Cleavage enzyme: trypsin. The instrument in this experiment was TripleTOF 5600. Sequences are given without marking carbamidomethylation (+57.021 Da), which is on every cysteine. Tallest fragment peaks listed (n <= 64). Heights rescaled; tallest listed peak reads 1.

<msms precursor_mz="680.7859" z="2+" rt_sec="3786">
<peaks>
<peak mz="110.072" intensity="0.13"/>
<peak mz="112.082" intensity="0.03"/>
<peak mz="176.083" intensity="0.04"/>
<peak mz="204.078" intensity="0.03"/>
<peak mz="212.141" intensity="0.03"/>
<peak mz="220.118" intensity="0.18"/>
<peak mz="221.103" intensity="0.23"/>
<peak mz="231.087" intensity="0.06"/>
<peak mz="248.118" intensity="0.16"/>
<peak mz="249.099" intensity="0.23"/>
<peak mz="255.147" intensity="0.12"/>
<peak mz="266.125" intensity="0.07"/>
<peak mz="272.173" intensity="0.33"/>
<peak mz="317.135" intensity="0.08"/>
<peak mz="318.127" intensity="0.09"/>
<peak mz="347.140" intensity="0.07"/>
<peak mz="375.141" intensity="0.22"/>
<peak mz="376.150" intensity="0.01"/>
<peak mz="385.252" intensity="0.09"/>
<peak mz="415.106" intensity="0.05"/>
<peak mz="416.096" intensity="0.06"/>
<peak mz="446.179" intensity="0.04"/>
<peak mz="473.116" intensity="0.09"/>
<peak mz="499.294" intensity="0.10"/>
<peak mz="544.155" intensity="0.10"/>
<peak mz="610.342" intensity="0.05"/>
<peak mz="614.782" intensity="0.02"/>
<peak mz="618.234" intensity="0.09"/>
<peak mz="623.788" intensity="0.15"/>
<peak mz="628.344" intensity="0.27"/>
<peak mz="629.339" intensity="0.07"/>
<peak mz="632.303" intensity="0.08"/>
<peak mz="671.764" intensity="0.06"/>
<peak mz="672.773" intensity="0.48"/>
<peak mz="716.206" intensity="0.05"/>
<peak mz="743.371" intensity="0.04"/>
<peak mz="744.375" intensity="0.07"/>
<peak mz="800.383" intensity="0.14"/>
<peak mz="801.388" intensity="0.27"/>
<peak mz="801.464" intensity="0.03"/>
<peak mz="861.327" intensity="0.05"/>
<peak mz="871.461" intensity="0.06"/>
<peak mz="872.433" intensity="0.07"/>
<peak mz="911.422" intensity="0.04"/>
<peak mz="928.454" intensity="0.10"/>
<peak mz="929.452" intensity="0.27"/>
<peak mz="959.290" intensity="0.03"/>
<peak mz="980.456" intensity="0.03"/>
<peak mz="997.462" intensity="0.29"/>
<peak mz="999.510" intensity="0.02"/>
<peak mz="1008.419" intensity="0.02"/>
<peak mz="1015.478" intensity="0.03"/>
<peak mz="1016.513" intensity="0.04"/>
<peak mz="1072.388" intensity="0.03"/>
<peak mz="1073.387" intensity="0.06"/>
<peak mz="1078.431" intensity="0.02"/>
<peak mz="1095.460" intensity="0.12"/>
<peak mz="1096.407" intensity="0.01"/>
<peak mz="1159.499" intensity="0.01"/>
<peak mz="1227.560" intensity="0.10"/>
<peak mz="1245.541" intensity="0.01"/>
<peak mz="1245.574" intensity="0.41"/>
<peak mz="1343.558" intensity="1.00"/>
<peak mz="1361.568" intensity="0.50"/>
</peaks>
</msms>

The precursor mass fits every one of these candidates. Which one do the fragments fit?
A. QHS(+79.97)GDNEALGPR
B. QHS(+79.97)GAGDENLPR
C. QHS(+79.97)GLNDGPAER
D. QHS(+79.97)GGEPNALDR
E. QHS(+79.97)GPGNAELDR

Answer: B
Looking at matched b and y ions, we get 4 for A, 9 for B, 3 for C, 3 for D and 3 for E.

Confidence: 0.99
Peaks accounted for: 110.072 is H immonium; 248.118 is b2-H2O; 249.099 is b2-NH3; 255.147 is y2-NH3; 266.125 is b2; 272.173 is y2; 318.127 is b7-H3PO4++; 385.252 is y3; 415.106 is b3-H2O; 416.096 is b3-NH3; 473.116 is b4-NH3; 499.294 is y4; 544.155 is b5-NH3; 610.342 is y5-H2O; 628.344 is y5; 716.206 is b7-NH3; 743.371 is y6; 800.383 is y7; 911.422 is y9-NH3; 928.454 is y9; 959.290 is b9-NH3; 997.462 is y10-H3PO4; 1072.388 is b10-NH3; 1078.431 is y10-NH3; 1095.460 is y10